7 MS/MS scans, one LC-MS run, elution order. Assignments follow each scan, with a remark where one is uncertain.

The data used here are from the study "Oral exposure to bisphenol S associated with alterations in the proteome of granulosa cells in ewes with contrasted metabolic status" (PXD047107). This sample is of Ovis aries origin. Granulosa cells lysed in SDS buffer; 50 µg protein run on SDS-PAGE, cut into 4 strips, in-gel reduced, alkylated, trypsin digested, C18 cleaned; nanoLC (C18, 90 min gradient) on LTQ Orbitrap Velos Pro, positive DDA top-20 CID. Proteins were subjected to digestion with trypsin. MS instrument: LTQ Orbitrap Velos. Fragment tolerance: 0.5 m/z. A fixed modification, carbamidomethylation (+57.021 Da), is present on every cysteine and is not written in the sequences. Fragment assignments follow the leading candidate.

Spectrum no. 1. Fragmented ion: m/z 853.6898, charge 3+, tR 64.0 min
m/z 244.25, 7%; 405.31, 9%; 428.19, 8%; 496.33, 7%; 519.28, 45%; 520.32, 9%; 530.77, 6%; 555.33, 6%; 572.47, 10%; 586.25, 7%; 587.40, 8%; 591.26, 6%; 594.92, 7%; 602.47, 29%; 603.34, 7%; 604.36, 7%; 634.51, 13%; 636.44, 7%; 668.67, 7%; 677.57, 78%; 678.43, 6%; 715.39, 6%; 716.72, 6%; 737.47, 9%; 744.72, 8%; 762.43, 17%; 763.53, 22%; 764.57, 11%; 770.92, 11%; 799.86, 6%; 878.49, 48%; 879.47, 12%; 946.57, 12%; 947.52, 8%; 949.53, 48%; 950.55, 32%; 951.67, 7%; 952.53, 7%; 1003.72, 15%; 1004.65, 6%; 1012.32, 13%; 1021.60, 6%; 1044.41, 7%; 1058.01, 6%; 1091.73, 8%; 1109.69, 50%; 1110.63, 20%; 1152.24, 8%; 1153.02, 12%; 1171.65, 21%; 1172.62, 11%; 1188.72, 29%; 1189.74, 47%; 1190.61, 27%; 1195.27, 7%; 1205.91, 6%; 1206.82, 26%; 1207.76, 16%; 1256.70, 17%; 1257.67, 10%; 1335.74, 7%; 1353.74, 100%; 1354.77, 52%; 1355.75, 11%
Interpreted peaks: 519.28 y4, 634.51 y5, 763.53 y6, 878.49 y7, 949.53 y8, 1109.69 y9, 555.33 y9 2+, 1256.70 y10, 1353.74 y11, 677.57 y11 2+, 1058.01 y17 2+, 1152.24 y19 2+, 1335.74 y11-H2O, 587.40 b5-H2O, 946.57 b8-NH3, 1188.72 b10-H2O, 594.92 b10-H2O 2+, 1012.32 b17-H2O 2+, 520.32 y4 13C, 764.57 y6 13C, 879.47 y7 13C, 947.52 b8-NH3 13C, 950.55 y8 13C, 1110.63 y9 13C, 1257.67 y10 13C, 1354.77 y11 13C
Sequence: QQSTCKETGWPFCADEDWGEK
Confidence in the match: near certain
PTMs: only the fixed ones | Bonds covered: 10 of 20 | Neutral mass: 2558.048 Da | Residues whose order the peaks leave open: S3-T4, C5-W10, W18-K21

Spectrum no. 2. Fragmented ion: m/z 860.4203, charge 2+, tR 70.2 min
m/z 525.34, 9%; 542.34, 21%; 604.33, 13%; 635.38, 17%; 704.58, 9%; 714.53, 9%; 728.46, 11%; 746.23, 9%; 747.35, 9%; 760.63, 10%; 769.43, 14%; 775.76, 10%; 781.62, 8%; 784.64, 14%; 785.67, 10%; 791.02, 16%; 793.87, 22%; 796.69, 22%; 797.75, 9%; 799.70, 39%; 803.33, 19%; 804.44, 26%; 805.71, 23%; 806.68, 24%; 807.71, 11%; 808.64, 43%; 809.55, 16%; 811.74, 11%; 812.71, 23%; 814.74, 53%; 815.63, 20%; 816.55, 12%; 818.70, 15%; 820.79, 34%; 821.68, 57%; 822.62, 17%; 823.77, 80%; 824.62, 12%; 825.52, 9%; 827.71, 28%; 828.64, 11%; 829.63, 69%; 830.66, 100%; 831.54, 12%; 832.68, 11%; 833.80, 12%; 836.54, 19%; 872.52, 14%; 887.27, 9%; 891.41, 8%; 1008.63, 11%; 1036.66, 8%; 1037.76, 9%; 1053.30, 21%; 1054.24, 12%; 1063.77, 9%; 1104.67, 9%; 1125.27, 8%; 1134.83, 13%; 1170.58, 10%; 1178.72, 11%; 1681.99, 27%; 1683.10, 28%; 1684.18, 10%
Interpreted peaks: none made
Sequence: no peptide assigned
Neutral mass: 1718.826 Da

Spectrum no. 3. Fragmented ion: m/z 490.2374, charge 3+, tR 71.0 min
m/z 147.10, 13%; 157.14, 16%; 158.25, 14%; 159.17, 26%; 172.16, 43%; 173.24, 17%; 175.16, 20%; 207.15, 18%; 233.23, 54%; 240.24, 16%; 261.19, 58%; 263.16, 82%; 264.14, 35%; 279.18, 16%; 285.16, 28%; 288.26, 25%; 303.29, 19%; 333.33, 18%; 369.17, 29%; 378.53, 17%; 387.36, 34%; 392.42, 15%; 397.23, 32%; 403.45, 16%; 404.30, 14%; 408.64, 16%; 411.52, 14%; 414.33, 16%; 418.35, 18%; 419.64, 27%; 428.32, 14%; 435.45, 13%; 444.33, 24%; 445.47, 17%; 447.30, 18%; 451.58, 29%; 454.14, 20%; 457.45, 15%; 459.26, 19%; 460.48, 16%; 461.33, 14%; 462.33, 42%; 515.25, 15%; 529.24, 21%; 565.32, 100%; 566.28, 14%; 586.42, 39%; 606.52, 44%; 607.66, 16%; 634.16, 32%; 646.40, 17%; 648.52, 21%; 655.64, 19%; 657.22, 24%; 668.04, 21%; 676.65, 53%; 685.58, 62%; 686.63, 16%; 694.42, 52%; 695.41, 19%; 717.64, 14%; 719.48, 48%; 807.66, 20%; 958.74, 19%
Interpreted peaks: none made
Sequence: unassigned
Neutral mass: 1467.690 Da

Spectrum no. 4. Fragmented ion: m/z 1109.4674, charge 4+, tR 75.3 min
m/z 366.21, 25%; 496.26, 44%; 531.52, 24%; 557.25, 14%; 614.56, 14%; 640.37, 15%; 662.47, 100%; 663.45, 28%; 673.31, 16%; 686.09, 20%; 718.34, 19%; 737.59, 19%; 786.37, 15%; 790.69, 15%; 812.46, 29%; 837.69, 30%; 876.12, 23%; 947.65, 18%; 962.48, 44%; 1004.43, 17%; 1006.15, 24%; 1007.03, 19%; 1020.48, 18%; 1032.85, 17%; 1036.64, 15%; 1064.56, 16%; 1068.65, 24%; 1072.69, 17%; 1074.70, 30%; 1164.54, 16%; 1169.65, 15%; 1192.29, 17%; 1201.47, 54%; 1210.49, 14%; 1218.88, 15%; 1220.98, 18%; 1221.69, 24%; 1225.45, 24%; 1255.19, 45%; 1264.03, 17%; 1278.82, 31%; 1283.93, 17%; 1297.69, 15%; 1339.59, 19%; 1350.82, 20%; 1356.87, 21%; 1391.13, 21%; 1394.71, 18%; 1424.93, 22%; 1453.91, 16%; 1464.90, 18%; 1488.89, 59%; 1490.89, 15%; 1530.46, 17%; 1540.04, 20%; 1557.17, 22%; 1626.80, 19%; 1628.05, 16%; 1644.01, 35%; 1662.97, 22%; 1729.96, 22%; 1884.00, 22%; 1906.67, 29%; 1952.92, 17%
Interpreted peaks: none made
Sequence: unidentified
Neutral mass: 4433.840 Da

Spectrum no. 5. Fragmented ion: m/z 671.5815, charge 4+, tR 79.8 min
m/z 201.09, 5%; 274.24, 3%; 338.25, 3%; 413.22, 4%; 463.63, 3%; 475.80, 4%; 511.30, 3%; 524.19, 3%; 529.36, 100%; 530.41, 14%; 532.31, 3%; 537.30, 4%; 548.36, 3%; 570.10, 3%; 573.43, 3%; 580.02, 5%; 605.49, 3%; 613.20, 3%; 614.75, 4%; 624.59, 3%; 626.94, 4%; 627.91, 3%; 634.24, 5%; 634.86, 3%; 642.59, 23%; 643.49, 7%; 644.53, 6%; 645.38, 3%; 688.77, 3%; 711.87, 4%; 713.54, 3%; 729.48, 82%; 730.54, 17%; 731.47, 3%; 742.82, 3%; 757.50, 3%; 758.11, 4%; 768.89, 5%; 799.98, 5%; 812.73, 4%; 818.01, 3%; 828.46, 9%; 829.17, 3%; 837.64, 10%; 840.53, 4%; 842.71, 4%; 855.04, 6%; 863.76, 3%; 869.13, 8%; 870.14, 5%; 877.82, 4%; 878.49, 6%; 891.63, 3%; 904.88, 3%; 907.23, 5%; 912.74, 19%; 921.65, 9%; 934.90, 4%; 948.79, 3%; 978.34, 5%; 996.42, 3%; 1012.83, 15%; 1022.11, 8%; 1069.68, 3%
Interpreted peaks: none made
Sequence: no reliable match
Neutral mass: 2682.297 Da

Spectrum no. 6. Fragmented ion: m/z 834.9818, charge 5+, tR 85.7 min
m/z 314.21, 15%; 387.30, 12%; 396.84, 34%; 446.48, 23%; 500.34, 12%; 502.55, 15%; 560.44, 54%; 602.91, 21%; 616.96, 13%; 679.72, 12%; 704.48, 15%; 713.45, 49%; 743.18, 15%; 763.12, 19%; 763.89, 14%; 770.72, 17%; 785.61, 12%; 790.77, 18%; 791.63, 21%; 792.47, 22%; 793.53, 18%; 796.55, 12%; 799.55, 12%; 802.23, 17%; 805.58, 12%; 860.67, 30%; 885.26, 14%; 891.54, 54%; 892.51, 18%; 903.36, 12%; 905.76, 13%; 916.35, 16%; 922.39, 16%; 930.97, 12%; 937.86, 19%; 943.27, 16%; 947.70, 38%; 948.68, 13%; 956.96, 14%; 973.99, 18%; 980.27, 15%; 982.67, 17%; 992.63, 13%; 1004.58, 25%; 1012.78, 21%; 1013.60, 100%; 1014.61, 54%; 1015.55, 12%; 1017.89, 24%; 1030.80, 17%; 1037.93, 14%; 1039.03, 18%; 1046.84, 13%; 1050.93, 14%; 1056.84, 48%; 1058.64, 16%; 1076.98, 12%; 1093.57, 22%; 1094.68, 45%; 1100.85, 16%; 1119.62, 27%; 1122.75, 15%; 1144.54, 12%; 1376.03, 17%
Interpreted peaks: none made
Sequence: none found
Neutral mass: 4169.873 Da

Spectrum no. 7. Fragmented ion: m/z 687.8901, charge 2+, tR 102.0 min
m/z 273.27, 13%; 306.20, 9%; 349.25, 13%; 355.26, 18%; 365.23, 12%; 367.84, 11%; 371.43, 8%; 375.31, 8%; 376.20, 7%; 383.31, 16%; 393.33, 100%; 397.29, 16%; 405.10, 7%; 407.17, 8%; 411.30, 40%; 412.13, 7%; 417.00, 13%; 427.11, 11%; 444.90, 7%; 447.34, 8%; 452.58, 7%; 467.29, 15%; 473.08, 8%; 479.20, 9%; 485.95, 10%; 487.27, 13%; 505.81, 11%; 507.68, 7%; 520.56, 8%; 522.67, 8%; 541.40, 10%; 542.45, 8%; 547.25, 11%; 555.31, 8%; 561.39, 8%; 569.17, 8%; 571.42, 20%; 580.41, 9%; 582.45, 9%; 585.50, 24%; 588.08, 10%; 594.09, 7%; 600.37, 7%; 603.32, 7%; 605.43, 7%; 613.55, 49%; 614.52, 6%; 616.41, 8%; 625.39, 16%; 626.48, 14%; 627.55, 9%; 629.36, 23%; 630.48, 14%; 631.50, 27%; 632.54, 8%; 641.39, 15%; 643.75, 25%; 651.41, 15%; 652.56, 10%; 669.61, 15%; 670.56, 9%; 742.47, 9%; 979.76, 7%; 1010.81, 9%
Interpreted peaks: none made
Sequence: no reliable match
Neutral mass: 1373.766 Da